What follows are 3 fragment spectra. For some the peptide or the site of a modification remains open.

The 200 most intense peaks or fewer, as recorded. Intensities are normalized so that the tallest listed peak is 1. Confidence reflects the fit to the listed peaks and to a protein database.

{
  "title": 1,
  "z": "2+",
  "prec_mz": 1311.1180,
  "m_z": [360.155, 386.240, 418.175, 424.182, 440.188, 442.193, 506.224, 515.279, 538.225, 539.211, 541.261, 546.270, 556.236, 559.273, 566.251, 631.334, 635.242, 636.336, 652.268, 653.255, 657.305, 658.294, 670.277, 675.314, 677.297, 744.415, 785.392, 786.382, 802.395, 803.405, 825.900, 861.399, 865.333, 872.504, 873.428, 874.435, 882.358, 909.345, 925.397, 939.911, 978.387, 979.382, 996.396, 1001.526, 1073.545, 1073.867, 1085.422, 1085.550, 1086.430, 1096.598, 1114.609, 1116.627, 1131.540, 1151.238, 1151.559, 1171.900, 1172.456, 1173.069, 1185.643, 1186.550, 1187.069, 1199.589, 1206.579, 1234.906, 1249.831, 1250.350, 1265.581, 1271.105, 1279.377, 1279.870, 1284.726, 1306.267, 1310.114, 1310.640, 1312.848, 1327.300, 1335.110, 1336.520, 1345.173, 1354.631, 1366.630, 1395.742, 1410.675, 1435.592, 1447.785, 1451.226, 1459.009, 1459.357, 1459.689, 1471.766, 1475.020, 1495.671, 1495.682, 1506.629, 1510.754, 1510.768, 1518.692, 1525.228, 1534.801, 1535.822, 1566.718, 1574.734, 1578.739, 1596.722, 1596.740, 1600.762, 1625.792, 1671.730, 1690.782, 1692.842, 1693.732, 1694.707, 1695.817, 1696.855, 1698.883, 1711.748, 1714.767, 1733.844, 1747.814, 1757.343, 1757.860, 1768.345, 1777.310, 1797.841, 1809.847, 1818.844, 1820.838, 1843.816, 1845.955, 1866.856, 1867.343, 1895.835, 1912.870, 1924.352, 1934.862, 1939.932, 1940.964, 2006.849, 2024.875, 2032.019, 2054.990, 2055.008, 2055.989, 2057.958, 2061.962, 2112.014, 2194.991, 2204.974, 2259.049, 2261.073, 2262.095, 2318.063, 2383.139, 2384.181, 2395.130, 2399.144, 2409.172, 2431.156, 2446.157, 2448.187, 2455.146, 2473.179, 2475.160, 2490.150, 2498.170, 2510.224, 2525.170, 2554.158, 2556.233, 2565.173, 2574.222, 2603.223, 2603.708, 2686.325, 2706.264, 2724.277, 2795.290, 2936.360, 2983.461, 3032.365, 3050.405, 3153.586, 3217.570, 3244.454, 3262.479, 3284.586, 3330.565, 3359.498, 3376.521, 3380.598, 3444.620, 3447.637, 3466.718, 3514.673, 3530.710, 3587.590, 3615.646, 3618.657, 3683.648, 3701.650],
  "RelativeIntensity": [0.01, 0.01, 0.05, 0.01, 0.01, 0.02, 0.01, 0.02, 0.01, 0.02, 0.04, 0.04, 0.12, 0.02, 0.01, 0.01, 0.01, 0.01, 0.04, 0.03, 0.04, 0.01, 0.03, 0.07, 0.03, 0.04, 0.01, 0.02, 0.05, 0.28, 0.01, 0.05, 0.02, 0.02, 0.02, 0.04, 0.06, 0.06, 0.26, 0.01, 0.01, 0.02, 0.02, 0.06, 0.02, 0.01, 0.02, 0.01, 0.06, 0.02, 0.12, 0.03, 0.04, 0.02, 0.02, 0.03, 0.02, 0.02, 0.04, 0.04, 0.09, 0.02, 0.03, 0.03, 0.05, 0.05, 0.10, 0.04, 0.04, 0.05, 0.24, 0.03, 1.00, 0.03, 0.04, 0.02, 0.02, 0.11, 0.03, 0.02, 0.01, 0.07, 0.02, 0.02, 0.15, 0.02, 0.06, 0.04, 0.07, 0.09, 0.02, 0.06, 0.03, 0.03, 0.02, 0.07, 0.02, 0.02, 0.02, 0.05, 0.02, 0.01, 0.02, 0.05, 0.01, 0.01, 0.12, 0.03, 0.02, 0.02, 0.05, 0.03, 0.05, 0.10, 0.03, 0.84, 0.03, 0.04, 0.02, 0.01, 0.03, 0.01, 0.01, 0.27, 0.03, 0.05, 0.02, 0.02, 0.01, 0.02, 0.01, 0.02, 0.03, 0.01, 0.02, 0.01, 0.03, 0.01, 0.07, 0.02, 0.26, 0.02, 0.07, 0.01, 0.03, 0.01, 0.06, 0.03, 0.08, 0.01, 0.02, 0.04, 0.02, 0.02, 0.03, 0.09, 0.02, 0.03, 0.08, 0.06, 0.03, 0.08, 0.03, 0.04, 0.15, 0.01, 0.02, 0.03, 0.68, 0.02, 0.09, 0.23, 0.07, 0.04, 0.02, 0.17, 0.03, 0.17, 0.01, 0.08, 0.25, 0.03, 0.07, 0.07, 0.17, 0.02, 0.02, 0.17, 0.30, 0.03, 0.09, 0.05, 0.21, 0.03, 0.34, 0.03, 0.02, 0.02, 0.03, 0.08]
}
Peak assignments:
566.25 y5
925.40 y8 +PFD
1085.42 y9 +C(cam)
1172.46 y10 +S
559.27 b6
802.40 b8 +KD
873.43 b9 +A
1001.53 b10 +K
1114.61 b11 +I
1185.64 b12 +A
1284.73 b13 +V
1447.79 b14 +Y
1534.80 b15 +S
861.40 y8-CH4SO
442.19 b5-H2O
541.26 b6-H2O
1096.60 b11-H2O
2455.15 b23-NH3
1310.11 precursor++
803.41 b8 13C
874.44 b9 13C
1086.43 y9 13C
Peptide: GDVTSVKDAKIAVYSC(cam)PFDGM(ox)ITE at M+2 - strong, 85%; something unlisted - very weak, 15%
Intensity explained: 21%; Cleavages seen: 11 of 23; Order not shown by the fragments: G1-V6, K7-D8, P17-D19, G20-E24

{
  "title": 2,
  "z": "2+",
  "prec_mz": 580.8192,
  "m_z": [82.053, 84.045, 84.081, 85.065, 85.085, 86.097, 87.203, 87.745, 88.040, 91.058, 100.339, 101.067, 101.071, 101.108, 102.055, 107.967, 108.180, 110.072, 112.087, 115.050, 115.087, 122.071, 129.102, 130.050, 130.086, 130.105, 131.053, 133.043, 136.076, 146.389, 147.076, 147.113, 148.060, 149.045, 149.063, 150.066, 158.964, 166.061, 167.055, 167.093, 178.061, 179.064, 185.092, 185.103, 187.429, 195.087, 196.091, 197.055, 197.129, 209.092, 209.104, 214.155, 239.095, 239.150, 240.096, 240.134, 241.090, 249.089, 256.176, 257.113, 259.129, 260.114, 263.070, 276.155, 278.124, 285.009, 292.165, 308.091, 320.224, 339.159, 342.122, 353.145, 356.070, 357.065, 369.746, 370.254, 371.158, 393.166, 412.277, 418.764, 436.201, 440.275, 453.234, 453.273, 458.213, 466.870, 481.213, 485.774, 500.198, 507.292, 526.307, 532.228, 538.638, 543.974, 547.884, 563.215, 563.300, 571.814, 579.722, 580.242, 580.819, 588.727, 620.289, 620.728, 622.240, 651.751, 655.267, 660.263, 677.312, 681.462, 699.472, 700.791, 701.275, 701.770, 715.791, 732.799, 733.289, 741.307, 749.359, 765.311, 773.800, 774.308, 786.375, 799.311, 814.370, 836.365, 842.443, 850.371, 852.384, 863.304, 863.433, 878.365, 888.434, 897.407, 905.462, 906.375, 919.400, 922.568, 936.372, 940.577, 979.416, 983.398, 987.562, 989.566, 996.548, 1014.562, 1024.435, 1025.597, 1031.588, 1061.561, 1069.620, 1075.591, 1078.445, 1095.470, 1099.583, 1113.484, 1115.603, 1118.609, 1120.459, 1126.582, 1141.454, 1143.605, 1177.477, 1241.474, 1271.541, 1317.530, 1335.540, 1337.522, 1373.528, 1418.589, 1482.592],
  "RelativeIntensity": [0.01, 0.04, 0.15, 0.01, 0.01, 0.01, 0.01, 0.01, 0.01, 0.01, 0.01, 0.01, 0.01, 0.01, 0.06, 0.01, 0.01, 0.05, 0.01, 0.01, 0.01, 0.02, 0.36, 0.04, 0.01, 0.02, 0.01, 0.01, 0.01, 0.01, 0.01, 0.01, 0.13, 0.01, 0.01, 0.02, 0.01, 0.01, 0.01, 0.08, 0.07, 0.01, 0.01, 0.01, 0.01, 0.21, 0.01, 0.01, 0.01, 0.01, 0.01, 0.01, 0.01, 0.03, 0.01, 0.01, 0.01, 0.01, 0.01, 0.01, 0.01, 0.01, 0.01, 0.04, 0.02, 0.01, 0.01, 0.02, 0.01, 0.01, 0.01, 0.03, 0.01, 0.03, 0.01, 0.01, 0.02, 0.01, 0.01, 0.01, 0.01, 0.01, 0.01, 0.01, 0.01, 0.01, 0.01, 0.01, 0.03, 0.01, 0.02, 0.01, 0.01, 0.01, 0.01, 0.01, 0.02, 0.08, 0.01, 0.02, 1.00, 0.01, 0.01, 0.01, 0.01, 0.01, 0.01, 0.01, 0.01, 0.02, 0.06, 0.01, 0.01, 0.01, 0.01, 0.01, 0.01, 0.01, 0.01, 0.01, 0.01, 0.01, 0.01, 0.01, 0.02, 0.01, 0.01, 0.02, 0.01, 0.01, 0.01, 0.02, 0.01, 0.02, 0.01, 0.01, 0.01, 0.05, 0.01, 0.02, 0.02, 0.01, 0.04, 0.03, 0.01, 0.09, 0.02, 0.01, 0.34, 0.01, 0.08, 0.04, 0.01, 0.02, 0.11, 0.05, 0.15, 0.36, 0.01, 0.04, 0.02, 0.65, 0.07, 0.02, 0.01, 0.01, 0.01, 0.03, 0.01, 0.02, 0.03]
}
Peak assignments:
148.06 y1 +E
308.09 y2 +C(cam)
749.36 y6
905.46 y7 +R
453.23 y7++
1061.56 y8 +R
256.18 b2 +VR
412.28 b3 +R
681.46 b5 +LR
507.29 b8++ +TAC(cam)
130.05 y1-H2O
888.43 y7-NH3
239.15 b2-NH3
418.76 b7-NH3++
996.55 b8-NH3
571.81 precursor-H2O++
580.82 precursor++
84.05 imm(E-H2O)
86.10 imm(L/I)
102.06 imm(E)
112.09 imm(R-NH3)
133.04 imm(C(cam))
131.05 y1-H2O 13C
149.06 y1 13C
Peptide: VRRLRTAC(cam)E - moderate, 75%; something unlisted - very weak, 25%

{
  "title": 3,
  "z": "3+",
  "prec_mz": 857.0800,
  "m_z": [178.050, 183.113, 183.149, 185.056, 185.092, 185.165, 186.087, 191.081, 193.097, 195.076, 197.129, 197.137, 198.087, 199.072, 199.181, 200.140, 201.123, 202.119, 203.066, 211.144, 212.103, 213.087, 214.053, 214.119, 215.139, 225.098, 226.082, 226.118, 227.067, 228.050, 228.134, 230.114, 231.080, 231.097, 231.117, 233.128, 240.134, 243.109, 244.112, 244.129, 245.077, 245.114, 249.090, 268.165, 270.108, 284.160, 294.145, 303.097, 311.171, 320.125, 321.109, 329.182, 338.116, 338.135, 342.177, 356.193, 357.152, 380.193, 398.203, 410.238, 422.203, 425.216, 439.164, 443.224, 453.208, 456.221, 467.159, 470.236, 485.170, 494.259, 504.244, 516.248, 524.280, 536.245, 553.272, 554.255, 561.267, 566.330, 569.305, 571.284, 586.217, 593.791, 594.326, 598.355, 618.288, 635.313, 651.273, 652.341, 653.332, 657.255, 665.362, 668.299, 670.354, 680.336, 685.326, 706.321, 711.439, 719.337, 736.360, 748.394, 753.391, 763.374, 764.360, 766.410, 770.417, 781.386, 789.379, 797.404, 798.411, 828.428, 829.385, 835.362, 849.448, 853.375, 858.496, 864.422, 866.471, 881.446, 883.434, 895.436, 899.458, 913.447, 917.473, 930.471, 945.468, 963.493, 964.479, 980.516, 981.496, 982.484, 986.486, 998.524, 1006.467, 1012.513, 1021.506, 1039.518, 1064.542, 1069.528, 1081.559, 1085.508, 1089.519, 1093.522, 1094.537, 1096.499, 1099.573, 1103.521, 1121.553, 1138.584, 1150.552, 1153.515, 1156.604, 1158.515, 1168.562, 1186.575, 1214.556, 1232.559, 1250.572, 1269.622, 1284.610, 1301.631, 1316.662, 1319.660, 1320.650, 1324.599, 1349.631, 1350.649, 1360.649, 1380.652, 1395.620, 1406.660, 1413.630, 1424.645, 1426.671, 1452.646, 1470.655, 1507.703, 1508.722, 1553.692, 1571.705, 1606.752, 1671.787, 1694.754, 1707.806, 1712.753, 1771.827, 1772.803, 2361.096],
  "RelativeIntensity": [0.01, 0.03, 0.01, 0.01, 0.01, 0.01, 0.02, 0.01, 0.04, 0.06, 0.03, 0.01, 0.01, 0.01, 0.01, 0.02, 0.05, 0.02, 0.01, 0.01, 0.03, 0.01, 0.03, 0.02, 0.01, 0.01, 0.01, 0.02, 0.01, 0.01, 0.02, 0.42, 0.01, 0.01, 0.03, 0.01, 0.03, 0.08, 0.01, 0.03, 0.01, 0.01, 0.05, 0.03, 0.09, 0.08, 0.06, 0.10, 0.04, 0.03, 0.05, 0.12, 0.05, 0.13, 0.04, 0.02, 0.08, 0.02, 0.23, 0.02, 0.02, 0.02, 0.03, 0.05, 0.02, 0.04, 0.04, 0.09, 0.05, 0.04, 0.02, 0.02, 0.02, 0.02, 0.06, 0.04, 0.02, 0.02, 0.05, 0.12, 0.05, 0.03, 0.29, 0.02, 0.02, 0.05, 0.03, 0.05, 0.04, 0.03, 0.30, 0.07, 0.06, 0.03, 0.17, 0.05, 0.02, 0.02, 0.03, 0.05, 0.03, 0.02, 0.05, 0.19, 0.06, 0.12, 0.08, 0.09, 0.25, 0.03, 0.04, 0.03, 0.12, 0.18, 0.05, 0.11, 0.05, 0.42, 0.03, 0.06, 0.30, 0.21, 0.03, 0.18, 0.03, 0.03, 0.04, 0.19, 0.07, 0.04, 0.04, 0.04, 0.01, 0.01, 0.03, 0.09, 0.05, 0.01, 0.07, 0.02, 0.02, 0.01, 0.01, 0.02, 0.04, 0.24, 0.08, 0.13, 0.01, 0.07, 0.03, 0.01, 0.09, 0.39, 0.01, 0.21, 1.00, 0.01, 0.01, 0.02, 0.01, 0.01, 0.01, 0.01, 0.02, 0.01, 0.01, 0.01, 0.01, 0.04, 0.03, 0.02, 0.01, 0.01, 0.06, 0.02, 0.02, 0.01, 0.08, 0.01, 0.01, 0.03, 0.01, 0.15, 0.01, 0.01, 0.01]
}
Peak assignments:
338.14 y2 +W(kyn)E
485.17 y3 +M(ox)
586.22 y4 +T
657.26 y5 +A
853.38 y7 +PV
1096.50 y9 +DK
1153.52 y10 +G
1250.57 y11 +P
1413.63 y12 +Y
1470.66 y13 +G
1571.71 y14 +T
1771.83 y16 +TV
230.11 b2 +TQ
329.18 b3 +V
443.22 b4 +N
571.28 b5 +Q
685.33 b6 +N
798.41 b7 +I
899.46 b8 +T
998.52 b9 +V
1099.57 b10 +T
1156.60 b11 +G
1319.66 b12 +Y
320.13 y2-H2O
467.16 y3-H2O
789.38 y7-CH4SO
835.36 y7-H2O
917.47 y8-CH4SO
1089.52 y10-CH4SO
1186.58 y11-CH4SO
1232.56 y11-H2O
1349.63 y12-CH4SO
1395.62 y12-H2O
1406.66 y13-CH4SO
1452.65 y13-H2O
1507.70 y14-CH4SO
1553.69 y14-H2O
212.10 b2-H2O
213.09 b2-NH3
311.17 b3-H2O
425.22 b4-H2O
553.27 b5-H2O
554.26 b5-NH3
668.30 b6-NH3
781.39 b7-NH3
881.45 b8-H2O
980.52 b9-H2O
981.50 b9-NH3
1081.56 b10-H2O
1138.58 b11-H2O
202.12 a2
770.42 a7
183.11 int. TV-H2O
197.13 int. PV
200.14 int. QV-CO
201.12 int. TV
214.12 int. VN
215.14 int. IT
228.13 int. QV
231.08 int. TM(ox)-H2O
243.11 int. NQ
244.13 int. DK
249.09 int. TM(ox)
268.17 int. PVA
270.11 int. PGD
338.12 int. M(ox)W(kyn)
342.18 int. QVN
356.19 int. QNI
357.15 int. NQN
398.20 int. PGDK
439.16 int. TM(ox)W(kyn)
456.22 int. VNQN
470.24 int. QVNQ
516.25 int. PVATM(ox)
594.33 int. PGDKPV
706.32 int. PVATM(ox)W(kyn)
231.12 b2 13C
244.11 int. NQ 13C
Peptide: TQVNQNITVTGYPGDKPVATM(ox)W(kyn)E - strong, 90%
Intensity explained: 63%; Cleavages seen: 18 of 22; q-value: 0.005; Order not shown by the fragments: T1-Q2, D15-K16, P17-V18, W22-E23

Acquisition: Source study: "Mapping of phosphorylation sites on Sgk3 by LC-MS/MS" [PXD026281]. The sample was sourced from Homo sapiens. Experimental condition: strain: HEK 293T cells (expression host); material: purified recombinant Sgk3 protein; extract: GluC digest. Digest: Glu-C. The instrument was Q Exactive. Multiply charged fragments may be listed at their singly charged m/z, since the data were charge-deconvoluted.